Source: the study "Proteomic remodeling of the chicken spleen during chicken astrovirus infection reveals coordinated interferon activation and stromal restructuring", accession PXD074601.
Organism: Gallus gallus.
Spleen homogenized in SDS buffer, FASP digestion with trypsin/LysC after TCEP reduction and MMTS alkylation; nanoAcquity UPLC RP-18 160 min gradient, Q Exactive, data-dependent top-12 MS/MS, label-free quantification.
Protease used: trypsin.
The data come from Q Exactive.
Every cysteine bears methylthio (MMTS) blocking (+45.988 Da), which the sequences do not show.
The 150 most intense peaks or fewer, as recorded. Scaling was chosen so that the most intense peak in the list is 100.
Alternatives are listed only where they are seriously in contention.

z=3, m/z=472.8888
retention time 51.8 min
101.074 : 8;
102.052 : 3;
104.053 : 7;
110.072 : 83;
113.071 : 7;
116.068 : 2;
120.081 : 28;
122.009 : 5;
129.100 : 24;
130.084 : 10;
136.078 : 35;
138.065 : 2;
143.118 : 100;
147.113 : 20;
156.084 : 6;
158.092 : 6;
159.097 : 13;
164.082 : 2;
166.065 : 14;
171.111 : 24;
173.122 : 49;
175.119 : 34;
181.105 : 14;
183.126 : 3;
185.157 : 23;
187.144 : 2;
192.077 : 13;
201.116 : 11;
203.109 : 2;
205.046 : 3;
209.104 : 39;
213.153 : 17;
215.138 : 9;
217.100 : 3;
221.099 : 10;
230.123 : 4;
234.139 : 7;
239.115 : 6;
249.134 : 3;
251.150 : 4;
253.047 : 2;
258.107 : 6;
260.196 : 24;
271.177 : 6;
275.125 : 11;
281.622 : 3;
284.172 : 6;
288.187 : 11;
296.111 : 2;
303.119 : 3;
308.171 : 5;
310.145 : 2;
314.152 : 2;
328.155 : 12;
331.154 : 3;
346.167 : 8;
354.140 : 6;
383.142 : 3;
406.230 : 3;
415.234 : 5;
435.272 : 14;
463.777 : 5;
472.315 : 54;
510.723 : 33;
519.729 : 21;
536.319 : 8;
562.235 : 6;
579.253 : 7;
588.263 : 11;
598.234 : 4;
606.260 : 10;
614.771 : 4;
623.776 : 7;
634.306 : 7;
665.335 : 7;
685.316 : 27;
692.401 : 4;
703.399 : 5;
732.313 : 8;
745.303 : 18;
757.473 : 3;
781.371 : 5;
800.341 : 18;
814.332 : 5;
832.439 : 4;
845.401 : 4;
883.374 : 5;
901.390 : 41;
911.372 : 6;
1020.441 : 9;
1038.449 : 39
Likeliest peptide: AVAHHTDCTFIR
How sure: almost certain, 99%
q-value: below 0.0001
Peak identities: 110.072 -> H immonium, 120.081 -> F immonium, 143.118 -> a2+, 158.092 -> y1-NH3+, 171.111 -> b2+, 175.119 -> y1+, 181.105 -> b4-H2O++, 209.104 -> int(AH), 239.115 -> int(HT), 271.177 -> y2-NH3+, 275.125 -> int(HH), 308.171 -> int(VAH), 354.140 -> int(HTD), 435.272 -> y3+, 510.723 -> y8-H2O++, 519.729 -> y8++, 536.319 -> y4+, 579.253 -> y9-H2O++, 588.263 -> y9++, 614.771 -> y10-H2O++, 623.776 -> y10++, 685.316 -> y5+, 800.341 -> y6+, 883.374 -> y7-H2O+, 901.390 -> y7+, 1020.441 -> y8-H2O+, 1038.449 -> y8+